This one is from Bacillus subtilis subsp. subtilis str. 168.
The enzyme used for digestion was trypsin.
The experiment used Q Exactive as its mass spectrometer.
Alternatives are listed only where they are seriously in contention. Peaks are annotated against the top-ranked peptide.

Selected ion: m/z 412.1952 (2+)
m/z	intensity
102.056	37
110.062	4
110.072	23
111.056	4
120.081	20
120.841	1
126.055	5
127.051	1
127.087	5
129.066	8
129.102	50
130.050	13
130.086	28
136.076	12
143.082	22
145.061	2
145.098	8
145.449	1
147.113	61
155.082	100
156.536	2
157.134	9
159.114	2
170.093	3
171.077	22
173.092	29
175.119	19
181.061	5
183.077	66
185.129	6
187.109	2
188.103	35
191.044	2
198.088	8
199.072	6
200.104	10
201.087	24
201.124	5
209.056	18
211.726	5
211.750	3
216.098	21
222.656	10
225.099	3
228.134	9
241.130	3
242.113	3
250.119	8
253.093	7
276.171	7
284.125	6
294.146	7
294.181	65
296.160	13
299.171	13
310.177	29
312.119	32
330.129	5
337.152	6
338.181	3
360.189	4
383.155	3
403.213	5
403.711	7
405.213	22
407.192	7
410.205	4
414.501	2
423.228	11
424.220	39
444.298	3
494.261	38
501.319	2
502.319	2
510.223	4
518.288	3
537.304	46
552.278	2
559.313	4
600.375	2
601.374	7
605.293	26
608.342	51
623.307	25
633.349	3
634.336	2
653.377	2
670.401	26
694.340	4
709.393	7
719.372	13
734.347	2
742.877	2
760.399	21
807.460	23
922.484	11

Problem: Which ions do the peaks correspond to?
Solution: 147.113 y1, 294.181 y2, 423.228 y3, 494.261 y4, 623.307 y5, 694.340 y6, 201.087 b2, 330.129 b3, 129.102 y1-18, 130.086 y1-17, 276.171 y2-18, 405.213 y3-18, 605.293 y5-18, 183.077 b2-18, 312.119 b3-18, 383.155 b4-18, 102.056 a1, 173.092 a2, 120.081 immonium F

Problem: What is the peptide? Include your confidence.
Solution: EAEAEFK
ID confidence: 99%
Alternative assignments: nothing close